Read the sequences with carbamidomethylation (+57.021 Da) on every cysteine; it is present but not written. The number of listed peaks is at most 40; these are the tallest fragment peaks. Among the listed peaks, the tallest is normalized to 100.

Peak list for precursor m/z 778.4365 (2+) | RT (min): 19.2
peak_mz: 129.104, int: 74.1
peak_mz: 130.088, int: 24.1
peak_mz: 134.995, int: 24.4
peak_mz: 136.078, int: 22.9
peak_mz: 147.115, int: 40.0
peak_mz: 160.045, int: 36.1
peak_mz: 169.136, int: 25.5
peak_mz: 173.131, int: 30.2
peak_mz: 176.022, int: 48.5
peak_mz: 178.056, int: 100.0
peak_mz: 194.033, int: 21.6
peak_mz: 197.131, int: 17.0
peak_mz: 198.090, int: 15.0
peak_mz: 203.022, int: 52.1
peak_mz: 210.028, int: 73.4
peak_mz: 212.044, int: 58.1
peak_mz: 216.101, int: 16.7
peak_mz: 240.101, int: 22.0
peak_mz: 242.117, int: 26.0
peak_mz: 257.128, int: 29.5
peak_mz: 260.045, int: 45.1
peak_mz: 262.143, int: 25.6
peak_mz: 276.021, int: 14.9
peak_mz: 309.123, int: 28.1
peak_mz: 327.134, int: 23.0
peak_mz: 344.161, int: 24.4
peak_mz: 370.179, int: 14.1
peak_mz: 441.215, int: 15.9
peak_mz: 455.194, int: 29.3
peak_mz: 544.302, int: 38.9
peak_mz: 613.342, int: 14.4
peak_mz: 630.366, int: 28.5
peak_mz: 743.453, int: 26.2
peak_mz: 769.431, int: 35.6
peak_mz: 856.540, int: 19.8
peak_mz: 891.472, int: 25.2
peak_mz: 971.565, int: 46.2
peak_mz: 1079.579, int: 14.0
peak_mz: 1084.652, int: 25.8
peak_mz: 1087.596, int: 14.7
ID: QSQQLDLLQQQVK
Probability: 90%
Modifications: none
Calculated monoisotopic mass: 1554.8366 Da
Mass error: +14.1 ppm
Backbone bonds with an ion: 8 of 12
Taxon: Mus musculus
Order not fixed by the main ion series: Q1-S2, Q9-V12
Peak assignments: y1 at 147.115; y5 at 630.366; y6 at 743.453; y7 at 856.540; y8 at 971.565; y9 at 1084.652; b2 at 216.101; b3 at 344.161; y1-H2O at 129.104; y1-NH3 at 130.088; y5-NH3 at 613.342; b2-H2O at 198.090; b3-NH3 at 327.134; b4-NH3 at 455.194; prec-H2O++ at 769.431

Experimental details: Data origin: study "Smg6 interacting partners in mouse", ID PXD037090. The sample comes from Mus musculus. Sample conditions: material: testis lysate; treatment: immunoprecipitation with anti-SMG7. Digestion protease: trypsin. Instrument: LTQ Orbitrap Elite (fragmentation by HCD).